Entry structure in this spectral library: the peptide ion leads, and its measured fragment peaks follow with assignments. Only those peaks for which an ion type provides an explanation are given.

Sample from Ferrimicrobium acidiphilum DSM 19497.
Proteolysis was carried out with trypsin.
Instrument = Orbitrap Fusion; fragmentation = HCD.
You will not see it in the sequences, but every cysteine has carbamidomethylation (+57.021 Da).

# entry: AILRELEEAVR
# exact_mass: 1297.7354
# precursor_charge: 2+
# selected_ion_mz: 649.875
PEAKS
- [175.119,1000] <y_1>
- [345.223,728] <y_3>
- [474.268,612] <y_4>
- [641.367,529] <precursor-NH3^2>
- [825.479,664] <b_7>
- [845.436,742] <y_7>
- [954.518,856] <b_8>
- [1025.548,747] <b_9>
- [1124.633,801] <b_10>
$$$$
Confidence: almost certain, 99%

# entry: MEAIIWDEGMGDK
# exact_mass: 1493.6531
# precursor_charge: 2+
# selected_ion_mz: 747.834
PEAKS
- [157.133,32] <int(AI-CO)>
- [185.128,20] <int(AI)>
- [201.087,17] <int(EA)>
- [233.095,119] <a_2>
- [261.090,318] <b_2>
- [298.211,20] <int(AII)>
- [314.171,35] <int(EAI)>
- [319.161,46] <y_3>
- [332.128,652] <b_3>
- [417.217,188] <a_4>
- [427.258,37] <int(EAII)>
- [445.212,290] <b_4>
- [450.202,15] <y_4>
- [507.224,78] <y_5>
- [525.732,33] <y_9^2>
- [530.300,26] <a_5>
- [558.296,48] <b_5>
- [618.255,18] <y_6-H2O>
- [636.266,120] <y_6>
- [738.833,24] <precursor-H2O^2>
- [739.319,14] <precursor-NH3^2>
- [751.295,240] <y_7>
- [919.356,15] <y_8-H2O>
- [937.372,951] <y_8>
- [1050.455,1000] <y_9>
- [1163.540,267] <y_10>
- [1234.576,395] <y_11>
- [1363.616,54] <y_12>
$$$$
Confidence: almost certain, 99%

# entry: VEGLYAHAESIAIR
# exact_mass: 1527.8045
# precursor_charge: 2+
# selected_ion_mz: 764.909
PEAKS
- [175.118,134] <y_1>
- [201.123,75] <a_2>
- [229.118,152] <b_2>
- [286.140,375] <b_3>
- [359.241,90] <y_3>
- [371.227,198] <a_4>
- [399.222,177] <b_4>
- [448.751,183] <y_8^2>
- [449.254,193] <y_8^2+i>
- [463.217,81] <int(EGLY)>
- [484.271,115] <y_9^2>
- [559.359,121] <y_5>
- [565.801,224] <y_10^2>
- [566.304,241] <y_10^2+i>
- [605.329,83] <a_6>
- [633.324,82] <b_6>
- [650.854,685] <y_12^2>
- [651.356,804] <y_12^2+i>
- [688.396,262] <y_6>
- [706.366,101] <y_13-H2O^2>
- [715.373,231] <y_13^2>
- [742.384,117] <a_7>
- [755.903,123] <precursor-H2O^2>
- [756.405,178] <precursor-NH3^2>
- [759.436,623] <y_7>
- [770.385,166] <b_7>
- [841.419,119] <b_8>
- [896.495,1000] <y_8>
- [967.530,782] <y_9>
- [970.452,92] <b_9>
- [1130.595,582] <y_10>
- [1241.612,109] <b_12>
- [1300.709,155] <y_12>
- [1301.706,175] <y_12+i>
$$$$
Confidence: almost certain, 99%

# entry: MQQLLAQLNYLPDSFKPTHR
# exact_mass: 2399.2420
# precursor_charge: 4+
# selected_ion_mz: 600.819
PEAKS
- [200.103,67] <int(AQ)>
- [228.134,62] <int(LN)>
- [250.119,99] <int(NY-CO)>
- [260.108,92] <b_2>
- [278.114,121] <int(NY)>
- [313.187,55] <int(LAQ)>
- [388.167,147] <b_3>
- [391.198,187] <int(LNY)>
- [436.742,54] <y_7^2>
- [501.251,335] <b_4>
- [510.281,271] <y_4>
- [542.783,1000] <y_9^2>
- [614.335,437] <b_5>
- [638.372,73] <y_5>
- [680.856,374] <y_11^2>
- [685.373,239] <b_6>
- [729.366,128] <y_12-NH3^2>
- [729.865,147] <y_12-NH3^2+i>
- [737.878,708] <y_12^2>
- [785.443,89] <y_6>
- [785.909,139] <y_13-NH3^2>
- [786.414,182] <y_13-NH3^2+i>
- [794.420,344] <y_13^2>
- [794.922,403] <y_13^2+i>
- [813.430,251] <b_7>
- [849.938,98] <y_14-NH3^2>
- [872.477,71] <y_7>
- [987.509,64] <y_8>
- [1084.554,775] <y_9>
- [1197.632,91] <y_10>
$$$$
Confidence: almost certain, 99%